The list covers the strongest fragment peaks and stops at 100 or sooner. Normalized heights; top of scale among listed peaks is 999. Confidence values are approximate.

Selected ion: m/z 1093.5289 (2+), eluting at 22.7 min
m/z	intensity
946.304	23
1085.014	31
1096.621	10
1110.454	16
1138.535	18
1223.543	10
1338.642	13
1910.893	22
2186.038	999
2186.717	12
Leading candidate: LYHSEAFTVNFGDTEEAKK
Certainty: 60%
Measured neutral mass: 2185.043 Da
Identified fragments: 1085.014: p-NH3++ | 1138.535: y10 | 1338.642: y12 | 2186.038: p

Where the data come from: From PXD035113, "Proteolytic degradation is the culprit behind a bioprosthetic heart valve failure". The sample was sourced from Homo sapiens. The proteins were cleaved with trypsin. Instrument: maXis.